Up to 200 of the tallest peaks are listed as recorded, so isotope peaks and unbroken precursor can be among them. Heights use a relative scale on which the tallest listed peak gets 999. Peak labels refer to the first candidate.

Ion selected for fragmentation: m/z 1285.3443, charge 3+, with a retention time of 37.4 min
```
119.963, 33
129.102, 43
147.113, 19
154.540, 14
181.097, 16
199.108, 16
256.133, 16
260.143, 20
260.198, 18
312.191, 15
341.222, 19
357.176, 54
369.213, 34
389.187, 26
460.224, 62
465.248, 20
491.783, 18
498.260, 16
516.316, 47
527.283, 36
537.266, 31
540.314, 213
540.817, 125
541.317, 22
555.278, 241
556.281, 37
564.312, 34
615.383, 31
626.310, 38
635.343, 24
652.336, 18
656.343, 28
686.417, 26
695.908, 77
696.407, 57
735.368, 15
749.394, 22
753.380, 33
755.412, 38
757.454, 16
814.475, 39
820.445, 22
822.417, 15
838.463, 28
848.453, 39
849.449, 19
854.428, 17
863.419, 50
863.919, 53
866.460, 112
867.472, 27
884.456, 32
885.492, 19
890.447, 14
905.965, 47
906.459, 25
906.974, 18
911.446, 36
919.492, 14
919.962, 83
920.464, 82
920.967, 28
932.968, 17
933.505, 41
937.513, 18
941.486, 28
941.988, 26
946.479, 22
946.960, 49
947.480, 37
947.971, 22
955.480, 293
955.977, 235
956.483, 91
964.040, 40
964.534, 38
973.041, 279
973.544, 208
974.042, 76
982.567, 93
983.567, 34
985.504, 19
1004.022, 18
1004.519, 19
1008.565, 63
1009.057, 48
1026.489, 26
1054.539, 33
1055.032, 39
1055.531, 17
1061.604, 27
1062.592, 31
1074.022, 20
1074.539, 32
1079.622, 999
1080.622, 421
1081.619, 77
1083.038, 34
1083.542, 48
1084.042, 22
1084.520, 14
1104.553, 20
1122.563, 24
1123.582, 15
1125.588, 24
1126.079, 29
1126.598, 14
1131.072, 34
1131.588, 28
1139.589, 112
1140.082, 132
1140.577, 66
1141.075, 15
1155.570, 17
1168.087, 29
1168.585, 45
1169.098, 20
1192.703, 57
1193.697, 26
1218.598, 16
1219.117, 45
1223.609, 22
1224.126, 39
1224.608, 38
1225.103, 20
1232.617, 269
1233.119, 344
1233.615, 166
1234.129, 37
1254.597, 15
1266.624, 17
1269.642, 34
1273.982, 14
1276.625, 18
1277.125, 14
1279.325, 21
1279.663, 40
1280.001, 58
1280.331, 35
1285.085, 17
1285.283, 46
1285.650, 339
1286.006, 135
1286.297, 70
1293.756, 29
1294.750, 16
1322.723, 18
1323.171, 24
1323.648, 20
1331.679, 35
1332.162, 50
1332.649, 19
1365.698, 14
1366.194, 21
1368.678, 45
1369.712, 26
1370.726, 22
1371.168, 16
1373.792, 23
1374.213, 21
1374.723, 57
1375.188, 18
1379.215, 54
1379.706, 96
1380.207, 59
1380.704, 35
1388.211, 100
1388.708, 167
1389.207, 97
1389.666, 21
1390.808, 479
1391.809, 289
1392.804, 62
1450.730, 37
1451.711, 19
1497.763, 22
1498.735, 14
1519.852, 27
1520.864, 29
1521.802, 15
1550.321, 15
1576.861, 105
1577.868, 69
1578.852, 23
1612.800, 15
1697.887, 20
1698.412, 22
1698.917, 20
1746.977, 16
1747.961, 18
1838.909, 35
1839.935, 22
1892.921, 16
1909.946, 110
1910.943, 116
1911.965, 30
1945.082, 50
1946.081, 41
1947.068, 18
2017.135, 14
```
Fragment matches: 1079.622 [y12]; 1390.808 [y15]; 1080.622 [y12 13C]; 1233.119 [b23(2+) 13C]; 955.480 [b17(2+)]; 1391.809 [y15 13C]; 973.041 [y21(2+)]; 1232.617 [b23(2+)]; 555.278 [int PTGLGE]; 955.977 [b17(2+) 13C]; 540.314 [y12(2+)]; 973.544 [y21(2+) 13C]; 1388.708 [b26(2+) 13C]; 1233.615 [b23(2+) 13C2]; 1140.082 [b21(2+) 13C]; 540.817 [y12(2+) 13C]; 1910.943 [b17 13C]; 1139.589 [b21(2+)]; 1909.946 [b17]; 1576.861 [y17]; 1388.211 [b26(2+)]; 1389.207 [b26(2+) 13C2]; 1379.706 [b26-H2O(2+) 13C]; 982.567 [y11]; 956.483 [b17(2+) 13C2]; 919.962 [b16(2+)]; 920.464 [b16(2+) 13C]; 1081.619 [y12 13C2]; 695.908 [y15(2+)]; 974.042 [y21(2+) 13C2]; 1577.868 [y17 13C]; 1140.577 [b21(2+) 13C2]; 1008.565 [y22(2+)]; 460.224 [b4]; 1392.804 [y15 13C2]; 1380.207 [b26-H2O(2+) 13C2]; 1280.001 [prec-H2O(3+) 13C2]; 696.407 [y15(2+) 13C]; 1192.703 [y13]; 1379.215 [b26-H2O(2+)]; 357.176 [int GLGE]; 863.919 [b15(2+) 13C]; 863.419 [b15(2+)]; 1945.082 [y21]; 946.960 [b17-NH3(2+)]; 1083.542 [b20(2+) 13C]; 516.316 [y5]; 1168.585 [b22(2+) 13C]; 129.102 [y1-H2O]; 1946.081 [y21 13C]; 964.040 [y21-H2O(2+)]; 1279.663 [prec-H2O(3+) 13C]; 814.475 [y9]; 755.412 [b7]; 964.534 [y21-H2O(2+) 13C]; 626.310 [b11-H2O(2+)]; 556.281 [int PTGLGE 13C]; 911.446 [b16-NH3(2+)]; 1331.679 [b25(2+)]; 1838.909 [b16]; 1380.704 [b26-H2O(2+) 13C3]; 1280.331 [prec-H2O(3+) 13C3]; 1083.038 [b20(2+)]; 1131.072 [b21-NH3(2+)]; 369.213 [int PTGL]; 1269.642 [b11]; 983.567 [y11 13C]; 1054.539 [b19(2+)]; 884.456 [b8]; 1074.539 [b20-NH3(2+)]; 615.383 [y6]; 1062.592 [y12-NH3]; 1520.864 [y16 13C]; 1293.756 [y14]; 1168.087 [b22(2+)]; 656.343 [b6]; 920.967 [b16(2+) 13C2]; 1519.852 [y16]; 686.417 [y7]; 1193.697 [y13 13C]; 389.187 [b3]; 1323.171 [b25-NH3(2+)]; 1122.563 [b10]; 1373.792 [y15-NH3]; 946.479 [b17-H2O(2+)]; 541.317 [y12(2+) 13C2]; 1497.763 [b13]; 1223.609 [b23-H2O(2+)]; 1084.042 [b20(2+) 13C2]; 1279.325 [prec-H2O(3+)]; 465.248 [int PPAGAA]; 1697.887 [y34(2+)]; 1104.553 [b10-H2O]; 260.143 [b2]; 1074.022 [b20-H2O(2+)]; 985.504 [b9]; 147.113 [y1]; 260.198 [y2]; 1947.068 [y21 13C2]; 491.783 [y11(2+)]; 1746.977 [y19]; 181.097 [int PT-H2O]; 1892.921 [b17-NH3]; 1294.750 [y14 13C]; 757.454 [y8]; 199.108 [int PT]; 312.191 [int PTL]; 1550.321 [y31(2+)]; 1141.075 [b21(2+) 13C3]
Peptide candidates:
1. MKEAPVVETHFVENNLAPTGLGEPTLPPAGAAVANALK [confident]
Molecular formula: C172H277N45O53S
Error: +0.7 ppm
Share of listed intensity explained: 76%
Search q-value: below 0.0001
From protein: Aldehyde dehydrogenase (Pyrroloquinoline-quinone) (Celly_2800, F0RB40)
Organism: Cellulophaga lytica
Order not shown by the fragments: M1-K2, P5-V6, V12-E13, P18-T19, P28-A29, A34-A36

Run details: Organisms in this study: Cellulophaga lytica and Pseudosulfitobacter pseudonitzschiae. The sample: material: cells from agar colonies; medium: RMAR agar (1.2% agar). Enzyme used for proteolysis: trypsin. Instrument: Orbitrap Exploris 480 (fragmentation by HCD).